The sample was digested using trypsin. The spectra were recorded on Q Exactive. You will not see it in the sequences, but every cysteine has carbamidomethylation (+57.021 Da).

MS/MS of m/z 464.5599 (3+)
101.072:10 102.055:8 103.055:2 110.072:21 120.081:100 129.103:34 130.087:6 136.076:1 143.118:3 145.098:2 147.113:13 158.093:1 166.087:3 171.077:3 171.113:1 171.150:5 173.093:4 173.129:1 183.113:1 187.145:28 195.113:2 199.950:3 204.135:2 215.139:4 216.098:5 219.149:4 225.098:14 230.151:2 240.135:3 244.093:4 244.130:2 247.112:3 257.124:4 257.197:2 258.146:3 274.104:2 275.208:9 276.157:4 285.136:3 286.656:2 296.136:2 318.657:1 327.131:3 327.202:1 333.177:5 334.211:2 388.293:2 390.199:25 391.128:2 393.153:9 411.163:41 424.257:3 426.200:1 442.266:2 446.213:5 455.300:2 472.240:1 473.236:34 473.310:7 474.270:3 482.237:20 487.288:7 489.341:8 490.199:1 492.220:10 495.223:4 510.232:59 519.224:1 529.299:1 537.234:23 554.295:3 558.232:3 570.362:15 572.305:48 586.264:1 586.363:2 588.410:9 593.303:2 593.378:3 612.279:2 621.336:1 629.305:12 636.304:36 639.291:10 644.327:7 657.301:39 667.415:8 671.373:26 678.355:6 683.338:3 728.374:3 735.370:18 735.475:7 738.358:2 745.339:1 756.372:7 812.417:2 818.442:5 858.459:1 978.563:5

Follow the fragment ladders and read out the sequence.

Since the precursor at m/z 464.5599 has charge 3+, its neutral mass is 1390.658 Da.

y ladder (C-terminus first), start = water + proton (19.018):
y1 147.113: +128.095 = K
y2 276.157: +129.044 = E
y3 333.177: +57.020 = G
y4 390.199: +57.022 = G
y5 537.234: +147.035 = M(+15.99)
y6 636.304: +99.070 = V
y7 735.370: +99.066 = V
Interval from the last y ion to the full peptide (MH+): 656.30 = a stretch that the mass alone does not identify

b series (read from the N-terminus; start 1.007, a proton):
b2 225.098: +224.091 = tentatively H + S, order unknown
b3 296.136: +71.038 = A
b4 411.163: +115.027 = D
b5 510.232: +99.069 = V
b6 657.301: +147.069 = F
b7 756.372: +99.071 = V

These steps get as far as [gap 224.091]ADVFVVM(ox)GGEK, leaving the gaps open.

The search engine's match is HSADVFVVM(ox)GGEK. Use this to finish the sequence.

Gap 224.091 -> HS (224.091)
The peptide's calculated mass is 1390.655 Da.

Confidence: 99%
Fragment annotation:
imm. E: 102.055
imm. H: 110.072
imm. F: 120.081
y1-H2O: 129.103
y1-NH3: 130.087
y1: 147.113
b2: 225.098
internal GGE: 244.093
internal VM(ox): 247.112
y2-H2O: 258.146
internal SAD: 274.104
y2: 276.157
y6-CH4SO++: 286.656
b3: 296.136
y6++: 318.657
y3: 333.177
y4: 390.199
internal M(ox)GGE: 391.128
b4-H2O: 393.153
b4: 411.163
y5-CH4SO: 473.236
a5: 482.237
b5-H2O: 492.220
b5: 510.232
y5-H2O: 519.224
y5: 537.234
y6-CH4SO: 572.305
a6: 629.305
y6: 636.304
b6-H2O: 639.291
b6: 657.301
y7-CH4SO: 671.373
a7: 728.374
y7: 735.370
b7-H2O: 738.358
b7: 756.372
y8-CH4SO: 818.442
Another precursor seems to contribute: TNAENEFVTIKK/3 at m/z 465.25, with b2 216.098, y2 275.208, y3 388.293, y4 489.341, y5 588.410, y6 735.475, y8 978.563